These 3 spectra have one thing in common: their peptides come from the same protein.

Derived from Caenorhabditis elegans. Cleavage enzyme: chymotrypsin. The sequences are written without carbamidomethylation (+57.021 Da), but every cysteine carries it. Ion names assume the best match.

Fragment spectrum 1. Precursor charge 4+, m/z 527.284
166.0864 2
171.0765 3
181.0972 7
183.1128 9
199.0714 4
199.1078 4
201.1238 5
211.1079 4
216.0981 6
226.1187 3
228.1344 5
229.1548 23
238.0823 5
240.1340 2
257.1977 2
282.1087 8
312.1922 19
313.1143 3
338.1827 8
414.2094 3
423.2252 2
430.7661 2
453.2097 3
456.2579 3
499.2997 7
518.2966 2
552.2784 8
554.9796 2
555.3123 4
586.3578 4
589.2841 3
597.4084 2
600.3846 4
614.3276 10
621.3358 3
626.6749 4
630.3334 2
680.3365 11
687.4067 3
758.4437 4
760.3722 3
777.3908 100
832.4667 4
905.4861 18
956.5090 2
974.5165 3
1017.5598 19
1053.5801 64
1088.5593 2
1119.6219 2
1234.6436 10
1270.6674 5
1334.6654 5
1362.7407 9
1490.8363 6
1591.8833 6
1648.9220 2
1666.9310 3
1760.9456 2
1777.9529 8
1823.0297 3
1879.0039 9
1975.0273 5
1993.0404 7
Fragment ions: 338.1827 y2 +RY, 453.2097 y3 +D, 552.2784 y4 +V, 680.3365 y5 +Q, 777.3908 y6 +P, 905.4861 y7 +K, 1119.6219 y9 +TI, 1234.6436 y10 +D, 1362.7407 y11 +K, 1490.8363 y12 +K, 1591.8833 y13 +T, 554.9796 y14^3 +A, 1777.9529 y15 +N[Deamidated], 1879.0039 y16 +T, 1993.0404 y17 +N, 228.1344 b2 +LN, 1088.5593 b10, 1975.0273 y17-18, 211.1079 b2-17, 216.0981 int NT, 226.1187 int PQ, 257.1977 int KK
Sequence: LNTN[Deamidated]ATKKDTIKPQVDRY
How sure: very likely

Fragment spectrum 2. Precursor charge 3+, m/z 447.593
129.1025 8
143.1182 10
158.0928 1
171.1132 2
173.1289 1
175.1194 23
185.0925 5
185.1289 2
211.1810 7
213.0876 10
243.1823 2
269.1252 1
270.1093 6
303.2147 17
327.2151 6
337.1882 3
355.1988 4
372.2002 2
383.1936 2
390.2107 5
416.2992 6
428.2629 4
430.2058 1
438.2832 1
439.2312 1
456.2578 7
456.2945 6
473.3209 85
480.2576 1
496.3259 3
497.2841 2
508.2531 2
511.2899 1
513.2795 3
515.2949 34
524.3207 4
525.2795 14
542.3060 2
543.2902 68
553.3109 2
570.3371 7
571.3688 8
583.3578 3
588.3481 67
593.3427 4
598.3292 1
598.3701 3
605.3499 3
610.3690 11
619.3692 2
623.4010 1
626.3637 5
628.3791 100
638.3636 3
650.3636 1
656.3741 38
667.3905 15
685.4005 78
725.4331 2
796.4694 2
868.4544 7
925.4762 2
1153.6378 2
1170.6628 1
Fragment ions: 175.1194 y1 +R, 303.2147 y2 +K, 416.2992 y3 +I, 473.3209 y4 +G, 588.3481 y5 +D, 685.4005 y6 +P, 1170.6628 y10, 171.1132 b2 +GI, 327.2151 b3 +R, 456.2578 b4 +E, 543.2902 b5 +S, 656.3741 b6 +L, 868.4544 b8 +PD, 925.4762 b9 +G, 158.0928 y1-17, 456.2945 y4-17, 570.3371 y5-18, 667.3905 y6-18, 1153.6378 y10-17, 439.2312 b4-17, 525.2795 b5-18, 638.3636 b6-18, 143.1182 a2, 428.2629 a4, 515.2949 a5, 628.3791 a6, 185.0925 int PD-28, 213.0876 int PD, 270.1093 int PDG, 383.1936 int LPDG, 511.2899 int PDGIK
Sequence: GIRESLPDGIKR
How sure: near certain

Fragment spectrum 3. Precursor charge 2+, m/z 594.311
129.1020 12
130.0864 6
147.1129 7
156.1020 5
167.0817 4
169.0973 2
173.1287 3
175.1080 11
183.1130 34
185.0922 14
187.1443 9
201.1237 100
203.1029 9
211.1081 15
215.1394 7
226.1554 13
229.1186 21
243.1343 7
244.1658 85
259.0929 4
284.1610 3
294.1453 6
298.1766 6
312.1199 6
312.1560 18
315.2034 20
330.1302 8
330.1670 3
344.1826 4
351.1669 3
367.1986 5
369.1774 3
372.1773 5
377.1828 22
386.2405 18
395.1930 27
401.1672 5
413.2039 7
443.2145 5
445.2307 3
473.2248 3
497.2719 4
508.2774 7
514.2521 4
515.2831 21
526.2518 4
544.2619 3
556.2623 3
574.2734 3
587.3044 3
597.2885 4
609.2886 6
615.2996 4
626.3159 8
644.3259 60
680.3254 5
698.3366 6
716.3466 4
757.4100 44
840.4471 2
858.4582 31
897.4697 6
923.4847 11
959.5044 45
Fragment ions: 147.1129 y1 +K, 244.1658 y2 +P, 315.2034 y3 +A, 386.2405 y4 +A, 515.2831 y5 +E, 644.3259 y6 +E, 757.4100 y7 +L, 858.4582 y8 +T, 959.5044 y9 +T, 229.1186 b2 +EV, 330.1670 b3 +T, 129.1020 y1-18, 130.0864 y1-17, 226.1554 y2-18, 298.1766 y3-17, 497.2719 y5-18, 626.3159 y6-18, 840.4471 y8-18, 211.1081 b2-18, 312.1560 b3-18, 413.2039 b4-18, 201.1237 a2, 169.0973 int AP, 175.1080 int TT-28, 185.0922 int TT-18, 187.1443 int TL-28, 203.1029 int TT, 215.1394 int TL, 243.1343 int LE, 259.0929 int EE, 312.1199 int EEA-18, 330.1302 int EEA, 344.1826 int TLE, 369.1774 int EAAP, 372.1773 int LEE, 401.1672 int EEAA, 443.2145 int LEEA, 445.2307 int TTLE, 473.2248 int TLEE
Sequence: EVTTLEEAAPK
How sure: near certain

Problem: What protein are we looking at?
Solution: Adenosylhomocysteinase (ahcy-1, P27604).

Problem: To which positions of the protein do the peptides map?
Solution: GIRESLPDGIKR (196-207), EVTTLEEAAPK (260-270), LNTNATKKDTIKPQVDRY (313-330).

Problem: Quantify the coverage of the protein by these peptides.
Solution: covered=41; length=437 residues; coverage=9%